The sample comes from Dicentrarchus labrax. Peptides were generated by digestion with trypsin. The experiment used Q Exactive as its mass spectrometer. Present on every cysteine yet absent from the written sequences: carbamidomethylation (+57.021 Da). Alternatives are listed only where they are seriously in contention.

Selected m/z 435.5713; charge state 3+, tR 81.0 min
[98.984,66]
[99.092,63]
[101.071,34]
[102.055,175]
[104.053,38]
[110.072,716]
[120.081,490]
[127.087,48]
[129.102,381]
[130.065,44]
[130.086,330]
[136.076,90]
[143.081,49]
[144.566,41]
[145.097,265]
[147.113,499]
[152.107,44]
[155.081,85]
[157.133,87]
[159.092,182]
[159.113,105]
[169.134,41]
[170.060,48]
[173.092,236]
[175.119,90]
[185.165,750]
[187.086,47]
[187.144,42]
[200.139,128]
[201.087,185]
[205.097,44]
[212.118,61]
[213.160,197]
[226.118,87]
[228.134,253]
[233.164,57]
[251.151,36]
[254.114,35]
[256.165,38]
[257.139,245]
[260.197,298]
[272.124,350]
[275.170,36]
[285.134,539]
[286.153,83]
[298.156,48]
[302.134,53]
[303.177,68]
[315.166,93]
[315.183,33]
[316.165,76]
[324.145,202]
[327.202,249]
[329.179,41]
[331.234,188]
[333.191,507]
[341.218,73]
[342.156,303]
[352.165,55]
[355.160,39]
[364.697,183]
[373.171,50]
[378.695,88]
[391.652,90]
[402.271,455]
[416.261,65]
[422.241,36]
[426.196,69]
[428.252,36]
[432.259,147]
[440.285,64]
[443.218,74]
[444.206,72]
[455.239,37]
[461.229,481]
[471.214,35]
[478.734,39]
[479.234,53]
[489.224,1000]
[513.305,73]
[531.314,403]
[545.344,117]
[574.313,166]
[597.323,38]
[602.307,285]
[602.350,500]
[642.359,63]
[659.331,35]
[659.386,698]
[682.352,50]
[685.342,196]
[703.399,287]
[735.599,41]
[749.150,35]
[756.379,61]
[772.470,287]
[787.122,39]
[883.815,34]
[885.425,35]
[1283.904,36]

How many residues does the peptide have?
12 residues in total.

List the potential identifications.
HFGFLTAEAALK
Certainty: confident, 99%

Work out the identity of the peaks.
147.113 is y1+, 260.197 is y2+, 331.234 is y3+, 402.271 is y4+, 531.314 is y5+, 602.350 is y6+, 703.399 is y7+, 285.134 is b2+, 342.156 is b3+, 489.224 is b4+, 602.307 is b5+, 129.102 is y1-H2O+, 130.086 is y1-NH3+, 513.305 is y5-H2O+, 324.145 is b3-H2O+, 471.214 is b4-H2O+, 685.342 is b6-H2O+, 756.379 is b7-H2O+, 378.695 is b7-H2O++, 885.425 is b8-H2O+, 443.218 is b8-H2O++, 478.734 is b9-H2O++, 257.139 is a2+, 461.229 is a4+, 574.313 is a5+, 143.081 is int AA, 145.097 is int TA-CO, 155.081 is int TA-H2O, 173.092 is int TA, 201.087 is int AE, 205.097 is int FG, 254.114 is int AEA-H2O, 256.165 is int AAL, 272.124 is int AEA, 302.134 is int TAE, 352.165 is int FGF, 373.171 is int TAEA, 102.055 is imm. E, 110.072 is imm. H, 120.081 is imm. F

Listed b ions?
b2, b3, b4 and b5.

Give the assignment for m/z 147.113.
The peak at m/z 147.113 comes from y1+, that is, the last residue (K), charge 1+.

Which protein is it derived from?
Carbohydrate kinase PfkB domain-containing protein (khk, A0A8P4FYJ3), residues 244 to 255.

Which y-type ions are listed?
y1, y2, y3, y4, y5, y6 and y7.